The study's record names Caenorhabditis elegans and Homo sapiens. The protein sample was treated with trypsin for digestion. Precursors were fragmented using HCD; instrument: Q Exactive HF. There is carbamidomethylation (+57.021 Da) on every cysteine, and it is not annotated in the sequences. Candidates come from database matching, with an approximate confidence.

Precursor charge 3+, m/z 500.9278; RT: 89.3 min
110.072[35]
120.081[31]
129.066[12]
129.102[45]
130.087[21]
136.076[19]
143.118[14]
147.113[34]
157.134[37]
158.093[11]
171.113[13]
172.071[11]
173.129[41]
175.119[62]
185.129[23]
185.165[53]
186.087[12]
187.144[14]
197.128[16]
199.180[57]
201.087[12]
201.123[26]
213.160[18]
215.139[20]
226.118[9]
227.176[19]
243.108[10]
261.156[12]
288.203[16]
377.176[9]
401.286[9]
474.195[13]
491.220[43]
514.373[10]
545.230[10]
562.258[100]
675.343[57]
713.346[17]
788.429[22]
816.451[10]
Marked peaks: 175.119 y1 +R; 377.176 y3 +SD; 491.220 y4 +N; 562.258 y5 +A; 675.343 y6 +I; 788.429 y7 +I; 213.160 b2 +LV; 713.346 b8; 158.093 y1-17; 474.195 y4-17; 545.230 y5-17; 185.165 a2; 129.066 int. GA; 157.134 int. IA-28; 172.071 int. GGG; 185.129 int. IA; 186.087 int. AN; 199.180 int. II-28; 201.087 int. AE; 227.176 int. II; 243.108 int. GGGA
ID: LVGGGAEEIIANSDR (99%)
Modifications: none | Chemical formula: C62H105N19O24 | Error: +2.4 ppm | Explained intensity: 61% | Protein match: Disorganized muscle protein 1 (dim-1, Q18066) | Position in protein: 458-472 | Taxon: Caenorhabditis elegans | Measured neutral mass: 1499.762 Da | Stretches of unproven order: L1-V2, G3-E8, S13-D14